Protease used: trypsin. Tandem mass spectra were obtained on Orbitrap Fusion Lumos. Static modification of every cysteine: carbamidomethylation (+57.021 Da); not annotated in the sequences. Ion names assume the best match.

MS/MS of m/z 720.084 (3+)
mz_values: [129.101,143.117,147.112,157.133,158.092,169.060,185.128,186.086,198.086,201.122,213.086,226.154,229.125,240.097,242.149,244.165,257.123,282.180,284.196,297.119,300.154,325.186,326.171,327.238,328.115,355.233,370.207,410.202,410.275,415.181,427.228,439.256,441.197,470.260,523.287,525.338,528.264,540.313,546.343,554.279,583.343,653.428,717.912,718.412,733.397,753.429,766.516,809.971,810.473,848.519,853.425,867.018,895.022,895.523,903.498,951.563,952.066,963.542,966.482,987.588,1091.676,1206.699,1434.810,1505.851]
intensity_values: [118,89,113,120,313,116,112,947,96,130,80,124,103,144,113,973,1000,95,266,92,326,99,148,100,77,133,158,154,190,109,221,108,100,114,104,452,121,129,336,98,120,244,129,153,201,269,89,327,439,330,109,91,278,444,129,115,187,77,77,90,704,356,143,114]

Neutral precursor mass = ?
Computed: 2157.230 Da. Method: (m/z − 1.00728) × 3.

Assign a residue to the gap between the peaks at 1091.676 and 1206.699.
Between the peaks lies a gap of 115.023, matching aspartate (D), for which the residue mass is 115.027.

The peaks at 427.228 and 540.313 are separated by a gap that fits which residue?
For a gap of 113.085, the match is leucine or isoleucine (L/I), with residue mass 113.084.

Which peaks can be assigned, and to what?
{"147.112": "y1 +K", "244.165": "y2 +P", "525.338": "y5 +PAI", "653.428": "y6 +K", "766.516": "y7 +I", "1091.676": "y10 +PDL", "546.343": "y10²⁺", "1206.699": "y11 +D", "1434.810": "y13 +DI", "717.912": "y13²⁺", "753.429": "y14²⁺ +A", "809.971": "y15²⁺ +L", "895.022": "y17²⁺ +GI", "951.563": "y18²⁺ +L", "186.086": "b2 +NA", "257.123": "b3 +A", "370.207": "b4 +L", "427.228": "b5 +G", "540.313": "b6 +I", "129.101": "y1-H2O", "226.154": "y2-H2O", "410.275": "y4-H2O", "169.060": "b2-NH3", "240.097": "b3-NH3", "410.202": "b5-NH3", "523.287": "b6-NH3", "158.092": "a2", "157.133": "int. AL-CO", "185.128": "int. AL", "213.086": "int. DP", "242.149": "int. ALG", "282.180": "int. PAI", "284.196": "int. LGI", "300.154": "int. LAD", "326.171": "int. IDP", "328.115": "int. DPD", "355.233": "int. ALGI", "415.181": "int. ADID", "439.256": "int. PDLI", "441.197": "int. DIDP", "718.412": "y13²⁺+i", "810.473": "y15²⁺+i", "895.523": "y17²⁺+i", "952.066": "y18²⁺+i"}

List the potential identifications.
NAALGILADIDPDLIKPAIPK (99%)

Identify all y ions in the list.
y1, y2, y5, y6, y7, y10, y11, y13, y14, y15, y17 and y18.

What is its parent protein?
HEAT repeat protein (HNP85_000740, A0A8T4H090), residues 888 to 908; it is shared, with other genes numbering 12.